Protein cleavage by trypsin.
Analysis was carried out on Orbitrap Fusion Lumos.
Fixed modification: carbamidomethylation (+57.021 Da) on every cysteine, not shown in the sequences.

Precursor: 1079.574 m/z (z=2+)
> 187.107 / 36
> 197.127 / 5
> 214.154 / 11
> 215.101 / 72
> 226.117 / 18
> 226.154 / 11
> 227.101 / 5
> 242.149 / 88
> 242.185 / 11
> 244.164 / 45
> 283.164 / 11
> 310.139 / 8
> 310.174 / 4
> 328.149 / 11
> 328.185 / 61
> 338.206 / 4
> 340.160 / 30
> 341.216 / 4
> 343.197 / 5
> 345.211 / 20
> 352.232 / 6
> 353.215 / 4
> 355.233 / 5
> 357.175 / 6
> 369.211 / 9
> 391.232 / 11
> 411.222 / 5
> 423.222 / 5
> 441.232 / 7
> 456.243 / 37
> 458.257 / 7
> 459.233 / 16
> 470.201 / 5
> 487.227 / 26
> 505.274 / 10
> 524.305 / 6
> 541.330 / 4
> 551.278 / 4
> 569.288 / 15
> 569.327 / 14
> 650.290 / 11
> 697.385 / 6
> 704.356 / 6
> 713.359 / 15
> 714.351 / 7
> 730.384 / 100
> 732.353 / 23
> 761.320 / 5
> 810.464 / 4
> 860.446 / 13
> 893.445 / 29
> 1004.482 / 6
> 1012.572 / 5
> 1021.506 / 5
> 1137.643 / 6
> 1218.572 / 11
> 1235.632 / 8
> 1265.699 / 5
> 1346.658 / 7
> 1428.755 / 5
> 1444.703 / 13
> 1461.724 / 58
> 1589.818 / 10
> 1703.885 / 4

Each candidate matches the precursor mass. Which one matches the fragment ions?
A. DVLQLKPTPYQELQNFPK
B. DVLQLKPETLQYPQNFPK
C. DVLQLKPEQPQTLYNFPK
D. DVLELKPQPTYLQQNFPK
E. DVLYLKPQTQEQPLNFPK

Candidate B. Matched b and y ions per candidate: 9 for A, 16 for B, 10 for C, 6 for D and 5 for E.

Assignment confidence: 0.99
Fragment annotation:
* 730.384 = y6
* 242.149 = int(LQ)
* 215.101 = b2
* 328.185 = b3
* 1461.724 = y12
* 244.164 = y2
* 456.243 = b4
* 187.107 = a2
* 340.160 = int(PQN)
* 893.445 = y7
* 487.227 = int(PQNF)
* 732.353 = int(PETLQY)
* 226.117 = int(PQ)
* 713.359 = y6-NH3
* 569.288 = int(PETLQ)
* 569.327 = b5
* 1444.703 = y12-NH3
* 391.232 = y3
* 328.149 = int(PET)
* 226.154 = y2-H2O
* 242.185 = int(LK)
* 214.154 = int(LQ-CO)
* 505.274 = y4
* 1589.818 = y13
* 1235.632 = y10
* 310.139 = int(PET-H2O)
* 1346.658 = y11-H2O
* 441.232 = int(PETL)
* 1004.482 = y8-NH3
* 1137.643 = b10
* 355.233 = int(LQL)
* 1021.506 = y8
* 1428.755 = b12
* 343.197 = int(TLQ)
* 227.101 = int(PE)
* 1265.699 = b11
* 541.330 = a5
* 310.174 = b3-H2O
* 341.216 = int(VLQ)